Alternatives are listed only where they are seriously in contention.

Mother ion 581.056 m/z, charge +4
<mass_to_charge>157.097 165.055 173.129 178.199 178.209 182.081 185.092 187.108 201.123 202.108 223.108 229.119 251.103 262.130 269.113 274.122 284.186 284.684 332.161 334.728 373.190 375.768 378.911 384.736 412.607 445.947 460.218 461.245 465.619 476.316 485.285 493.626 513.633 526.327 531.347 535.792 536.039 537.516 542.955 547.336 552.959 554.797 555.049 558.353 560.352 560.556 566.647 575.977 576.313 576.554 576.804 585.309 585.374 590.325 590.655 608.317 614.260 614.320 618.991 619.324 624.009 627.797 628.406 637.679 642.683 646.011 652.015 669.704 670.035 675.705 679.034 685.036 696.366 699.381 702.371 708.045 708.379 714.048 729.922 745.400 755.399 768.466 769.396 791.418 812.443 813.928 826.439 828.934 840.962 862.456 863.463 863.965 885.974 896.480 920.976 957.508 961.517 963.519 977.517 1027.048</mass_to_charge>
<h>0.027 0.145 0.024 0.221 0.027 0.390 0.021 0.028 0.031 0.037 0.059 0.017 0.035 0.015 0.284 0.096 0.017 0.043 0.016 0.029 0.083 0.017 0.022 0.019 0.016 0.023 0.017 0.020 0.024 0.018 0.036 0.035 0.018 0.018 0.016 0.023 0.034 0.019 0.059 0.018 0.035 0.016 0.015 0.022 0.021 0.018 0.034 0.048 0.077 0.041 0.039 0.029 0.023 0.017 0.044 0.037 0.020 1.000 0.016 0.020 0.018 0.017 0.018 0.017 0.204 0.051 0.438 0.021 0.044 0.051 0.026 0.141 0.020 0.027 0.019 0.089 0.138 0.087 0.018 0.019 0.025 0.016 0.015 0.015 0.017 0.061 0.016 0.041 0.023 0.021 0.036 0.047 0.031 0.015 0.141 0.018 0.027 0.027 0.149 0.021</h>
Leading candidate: SPFQFKNRKQEVHVDLVSY
Match probability: 99%
Other candidates: none
Theoretical neutral mass: 2320.1964 Da; Matched intensity: 57%; Bonds covered: 10 of 18; Protein match: Predicted protein (LOC112282672, A9U4V5); Protein positions: 206-224; Protein's organism: Physcomitrium patens; Neutral mass: 2320.195 Da; Order not shown by the fragments: S1-P2, F5-V12
Matched peaks: 182.081 y1, 269.113 y2, 185.092 b2, 332.161 b3, 460.218 b4, 745.400 b12^2, 813.928 b13^2, 542.955 b13^3, 863.463 b14^2, 575.977 b14^3, 920.976 b15^2, 614.320 b15^3, 977.517 b16^2, 652.015 b16^3, 1027.048 b17^2, 685.036 b17^3, 714.048 b18^3, 251.103 y2-18, 157.097 a2, 576.554 precursor-18^4, 576.804 precursor-17^4, 187.108 int. VS, 201.123 int. EV-28, 229.119 int. EV, 373.190 int. PFQ, 576.313 b14^3+i, 863.965 b14^2+i

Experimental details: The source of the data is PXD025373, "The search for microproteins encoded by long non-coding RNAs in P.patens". The material is from Physcomitrium patens. The sample: material: gametophore; extract: endogenous peptides. Note that the peptides were measured with no protease digestion. Instrument: Q Exactive HF, HCD.